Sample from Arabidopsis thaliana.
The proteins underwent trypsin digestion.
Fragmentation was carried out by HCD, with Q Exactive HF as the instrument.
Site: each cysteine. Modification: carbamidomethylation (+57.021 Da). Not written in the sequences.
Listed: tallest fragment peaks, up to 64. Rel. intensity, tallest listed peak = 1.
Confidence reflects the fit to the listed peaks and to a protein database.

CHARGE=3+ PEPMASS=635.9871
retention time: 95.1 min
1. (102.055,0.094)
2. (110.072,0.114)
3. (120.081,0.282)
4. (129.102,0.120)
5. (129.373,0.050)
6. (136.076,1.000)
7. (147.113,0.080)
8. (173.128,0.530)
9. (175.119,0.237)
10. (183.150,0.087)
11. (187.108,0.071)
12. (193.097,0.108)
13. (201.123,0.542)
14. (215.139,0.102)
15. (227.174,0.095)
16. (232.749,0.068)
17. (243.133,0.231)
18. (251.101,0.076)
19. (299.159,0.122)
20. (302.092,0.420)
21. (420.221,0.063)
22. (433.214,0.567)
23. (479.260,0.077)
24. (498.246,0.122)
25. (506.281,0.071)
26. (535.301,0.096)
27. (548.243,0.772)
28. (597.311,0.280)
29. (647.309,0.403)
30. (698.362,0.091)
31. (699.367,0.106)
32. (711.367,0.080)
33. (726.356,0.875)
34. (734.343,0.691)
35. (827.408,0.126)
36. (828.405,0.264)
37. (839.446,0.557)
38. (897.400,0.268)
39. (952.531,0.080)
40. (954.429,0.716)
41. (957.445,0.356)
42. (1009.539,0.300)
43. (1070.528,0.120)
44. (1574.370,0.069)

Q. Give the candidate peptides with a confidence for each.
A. HVNFVELLGYSVDGNSR (secure, 99%)

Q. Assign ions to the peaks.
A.
  175.119 y1
  433.214 y4
  548.243 y5
  647.309 y6
  734.343 y7
  897.400 y8
  954.429 y9
  498.246 b4
  597.311 b5
  299.159 b5²⁺
  726.356 b6
  839.446 b7
  420.221 b7²⁺
  952.531 b8
  1009.539 b9
  698.362 a6
  187.108 internal SV
  215.139 internal EL-CO
  227.174 internal LL
  243.133 internal EL
  251.101 internal YS
  102.055 Imm-E
  110.072 Imm-H
  120.081 Imm-F
  136.076 Imm-Y

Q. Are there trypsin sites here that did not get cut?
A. Missed cleavages: none.

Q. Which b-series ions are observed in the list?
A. b4, b5, b6, b7, b8 and b9.

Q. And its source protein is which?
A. (thale cress) hypothetical protein (At3g62220, A0A384KH06), residues 121 to 137.